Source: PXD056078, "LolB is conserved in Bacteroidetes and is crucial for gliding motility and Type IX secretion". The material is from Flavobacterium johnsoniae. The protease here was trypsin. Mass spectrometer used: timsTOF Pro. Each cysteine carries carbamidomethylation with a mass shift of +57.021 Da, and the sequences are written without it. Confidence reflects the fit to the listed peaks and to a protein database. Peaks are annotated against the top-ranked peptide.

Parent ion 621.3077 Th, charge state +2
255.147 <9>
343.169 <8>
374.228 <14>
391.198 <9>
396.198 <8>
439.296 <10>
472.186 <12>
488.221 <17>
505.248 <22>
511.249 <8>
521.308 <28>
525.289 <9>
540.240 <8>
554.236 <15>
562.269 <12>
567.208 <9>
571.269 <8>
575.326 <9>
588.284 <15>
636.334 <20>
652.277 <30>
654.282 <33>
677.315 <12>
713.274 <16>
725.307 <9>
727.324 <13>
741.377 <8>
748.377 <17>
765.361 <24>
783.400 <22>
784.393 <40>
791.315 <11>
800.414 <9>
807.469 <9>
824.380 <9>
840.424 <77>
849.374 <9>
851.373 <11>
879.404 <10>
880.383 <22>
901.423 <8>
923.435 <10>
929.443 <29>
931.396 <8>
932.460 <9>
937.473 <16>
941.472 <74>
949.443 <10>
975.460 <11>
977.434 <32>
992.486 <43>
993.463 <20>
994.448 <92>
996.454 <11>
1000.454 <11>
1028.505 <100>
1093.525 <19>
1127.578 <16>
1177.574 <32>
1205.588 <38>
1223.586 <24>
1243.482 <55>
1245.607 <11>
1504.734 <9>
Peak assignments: 521.308 -> y4, 636.334 -> y5 +D, 783.400 -> y6 +F, 840.424 -> y7 +G, 941.472 -> y8 +T, 1028.505 -> y9 +S, 1127.578 -> y10 +V, 949.443 -> b10-H2O
Proposed peptide: GGVSTGFDFVQK [0.99]
Molecular formula: C56H84N14O18
Precursor error: -6.4 ppm
Matched intensity: 26%
From protein: LPS-assembly protein LptD central domain-containing protein (SAMN05444388_10256, A0A1M5IDV9)
Residues: 856-867